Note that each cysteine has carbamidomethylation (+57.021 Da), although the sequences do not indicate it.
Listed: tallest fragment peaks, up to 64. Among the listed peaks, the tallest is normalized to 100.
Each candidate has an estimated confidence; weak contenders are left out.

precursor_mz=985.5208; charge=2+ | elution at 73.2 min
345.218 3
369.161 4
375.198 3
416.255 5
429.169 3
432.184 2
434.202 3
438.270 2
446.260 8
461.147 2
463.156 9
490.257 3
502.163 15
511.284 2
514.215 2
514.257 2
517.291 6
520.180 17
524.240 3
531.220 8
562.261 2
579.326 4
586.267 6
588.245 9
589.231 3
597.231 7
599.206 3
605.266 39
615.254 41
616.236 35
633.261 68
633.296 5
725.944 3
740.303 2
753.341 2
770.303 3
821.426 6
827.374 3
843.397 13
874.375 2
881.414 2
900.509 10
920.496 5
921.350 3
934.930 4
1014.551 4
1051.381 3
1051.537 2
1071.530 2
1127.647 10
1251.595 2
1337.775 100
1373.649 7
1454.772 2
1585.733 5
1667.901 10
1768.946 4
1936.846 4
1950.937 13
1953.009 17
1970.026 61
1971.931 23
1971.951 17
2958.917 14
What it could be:
* SNTCGIPILNGNVIATPTK, probability 99%
Modified residues: only the fixed ones; Formula: C84H144N24O28S; Precursor error: -1.6 ppm; Explained intensity: 67%; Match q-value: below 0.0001; Measured neutral mass: 1969.027 Da; Order taken from the database: S1-N2, P7-I8, G11-I14, P17-K19
Explained peaks:
345.218 3 y3
369.161 4 ?
375.198 3 ?
416.255 5 ?
429.169 3 ?
432.184 2 ?
434.202 3 ?
438.270 2 int. PILN
446.260 8 y4
461.147 2 ?
463.156 9 b4
490.257 3 ?
502.163 15 b5-H2O
511.284 2 ?
514.215 2 ?
514.257 2 ?
517.291 6 y5
520.180 17 b5
524.240 3 ?
531.220 8 ?
562.261 2 ?
579.326 4 ?
586.267 6 ?
588.245 9 ?
589.231 3 ?
597.231 7 ?
599.206 3 ?
605.266 39 a6
615.254 41 b6-H2O
616.236 35 b6-NH3
633.261 68 b6
633.296 5 ?
725.944 3 y14^2
740.303 2 ?
753.341 2 ?
770.303 3 ?
821.426 6 ?
827.374 3 ?
843.397 13 b8
874.375 2 ?
881.414 2 ?
900.509 10 y9
920.496 5 ?
921.350 3 ?
934.930 4 ?
1014.551 4 y10
1051.381 3 ?
1051.537 2 ?
1071.530 2 ?
1127.647 10 y11
1251.595 2 ?
1337.775 100 y13
1373.649 7 ?
1454.772 2 ?
1585.733 5 ?
1667.901 10 y16
1768.946 4 y17
1936.846 4 ?
1950.937 13 ?
1953.009 17 ?
1970.026 61 precursor
1971.931 23 ?
1971.951 17 ?
2958.917 14 ?

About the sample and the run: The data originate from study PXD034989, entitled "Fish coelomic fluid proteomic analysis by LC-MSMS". Protein digestion was performed with trypsin. Instrument = timsTOF Pro.